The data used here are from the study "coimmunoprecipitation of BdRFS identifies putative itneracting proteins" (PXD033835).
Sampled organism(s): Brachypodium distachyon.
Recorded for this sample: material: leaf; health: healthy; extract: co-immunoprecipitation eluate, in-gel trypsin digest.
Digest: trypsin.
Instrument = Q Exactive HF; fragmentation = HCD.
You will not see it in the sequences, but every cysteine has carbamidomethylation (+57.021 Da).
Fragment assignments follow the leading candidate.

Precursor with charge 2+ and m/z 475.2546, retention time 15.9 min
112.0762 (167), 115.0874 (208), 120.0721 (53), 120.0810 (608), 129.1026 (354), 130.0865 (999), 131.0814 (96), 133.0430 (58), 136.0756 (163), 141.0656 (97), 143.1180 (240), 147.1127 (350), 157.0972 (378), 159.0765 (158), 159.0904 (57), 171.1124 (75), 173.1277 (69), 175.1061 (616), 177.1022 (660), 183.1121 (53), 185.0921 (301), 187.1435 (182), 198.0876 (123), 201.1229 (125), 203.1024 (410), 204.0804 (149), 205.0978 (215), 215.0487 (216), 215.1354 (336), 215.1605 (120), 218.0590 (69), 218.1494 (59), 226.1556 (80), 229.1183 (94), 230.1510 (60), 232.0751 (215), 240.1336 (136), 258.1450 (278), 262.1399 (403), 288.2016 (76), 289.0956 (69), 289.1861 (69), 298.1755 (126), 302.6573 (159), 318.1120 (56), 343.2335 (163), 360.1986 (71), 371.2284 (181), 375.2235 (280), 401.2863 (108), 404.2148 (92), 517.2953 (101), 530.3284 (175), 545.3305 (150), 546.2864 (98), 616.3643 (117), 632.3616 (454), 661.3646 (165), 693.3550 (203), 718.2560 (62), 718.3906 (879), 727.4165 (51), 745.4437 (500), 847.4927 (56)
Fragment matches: {"147.11": "y1", "218.15": "y2", "289.19": "y3", "404.21": "y4", "517.30": "y5", "616.36": "y6", "205.10": "b2", "546.29": "b5", "129.10": "y1-18", "130.09": "y1-17", "201.12": "y2-17", "177.10": "a2", "120.08": "immonium F"}
Best candidate: GFEVIDAAK
Posterior probability: 0.99
Calculated mass: 948.4916 Da
Precursor error: +3.2 ppm
Explained intensity: 29%
Bonds covered: 7 of 8
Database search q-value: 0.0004
Precursor neutral mass: 948.495 Da